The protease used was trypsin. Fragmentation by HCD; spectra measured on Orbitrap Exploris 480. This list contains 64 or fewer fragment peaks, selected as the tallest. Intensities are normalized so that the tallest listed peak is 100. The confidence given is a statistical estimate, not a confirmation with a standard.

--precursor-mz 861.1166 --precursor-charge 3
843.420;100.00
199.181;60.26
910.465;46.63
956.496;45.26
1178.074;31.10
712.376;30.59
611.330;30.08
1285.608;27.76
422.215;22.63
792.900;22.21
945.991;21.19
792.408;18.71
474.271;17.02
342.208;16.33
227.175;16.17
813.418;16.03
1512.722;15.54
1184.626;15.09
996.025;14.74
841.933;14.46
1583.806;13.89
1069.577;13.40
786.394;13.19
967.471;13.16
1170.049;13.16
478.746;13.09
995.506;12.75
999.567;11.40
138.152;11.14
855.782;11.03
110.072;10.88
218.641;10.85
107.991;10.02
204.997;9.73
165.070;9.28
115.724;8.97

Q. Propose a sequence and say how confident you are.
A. LIDSYVAHVGDDINLIMTHELGR
Certainty: high, 99%

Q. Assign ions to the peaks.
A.
110.07	imm H
199.18	a2
227.18	b2
342.21	b3
422.22	y7++
474.27	y4
478.75	y8++
611.33	y5
712.38	y6
792.41	y14++
813.42	b15++
841.93	y15++
843.42	y7
910.47	y16++
945.99	y17++
956.50	y8
995.51	y18++
1069.58	y9
1178.07	y21++
1285.61	b12
1512.72	b14
1583.81	y14

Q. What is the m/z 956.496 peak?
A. Peak m/z 956.496 -> y8: the last 8 residues (IMTHELGR), charge 1+.

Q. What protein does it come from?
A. Fructose-1,6-bisphosphate aldolase/phosphatase (fbp, A0A6N7INP3, Desulfofundulus thermobenzoicus), residues 41 to 63 (not unique: other genes encoding it, 1).